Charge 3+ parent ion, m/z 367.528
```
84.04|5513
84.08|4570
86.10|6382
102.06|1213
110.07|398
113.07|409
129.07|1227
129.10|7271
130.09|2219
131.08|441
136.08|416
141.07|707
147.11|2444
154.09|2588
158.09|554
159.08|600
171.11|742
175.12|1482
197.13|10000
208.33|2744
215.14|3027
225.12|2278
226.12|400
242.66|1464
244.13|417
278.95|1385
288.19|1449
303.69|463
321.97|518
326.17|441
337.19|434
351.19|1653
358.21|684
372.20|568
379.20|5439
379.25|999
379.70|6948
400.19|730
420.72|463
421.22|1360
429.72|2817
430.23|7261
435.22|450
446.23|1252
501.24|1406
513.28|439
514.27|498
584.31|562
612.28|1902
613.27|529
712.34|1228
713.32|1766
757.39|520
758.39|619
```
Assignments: 147.11 y1 +K, 131.08 y2^2 +N, 358.21 y3 +P, 244.13 y4^2 +E, 757.39 y7 +GGR, 379.20 y7^2, 429.72 y8^2 +T, 420.72 b8^2, 129.10 y1-H2O, 130.09 y1-NH3, 421.22 y8-NH3^2, 225.12 b2-H2O, 326.17 b3-H2O, 102.06 a1, 215.14 a2, 372.20 internal TGGR, 400.19 internal GGRE, 84.04 imm(E-H2O), 84.08 imm(K-NH3), 86.10 imm(L/I)
Match: ELTGGREPNK (confidence 99%)
Calculated monoisotopic mass: 1099.5622 Da
Intensity explained: 47%
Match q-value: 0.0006
Protein: Chaperone protein DnaK (dnaK, A0A9R0P7W7)
Precursor neutral mass: 1099.562 Da

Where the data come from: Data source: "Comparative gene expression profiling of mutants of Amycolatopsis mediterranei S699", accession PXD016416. The sample derives from Amycolatopsis mediterranei S699. Sample conditions: material: cells. Peptides were produced with trypsin as the protease. Recorded on Q Exactive.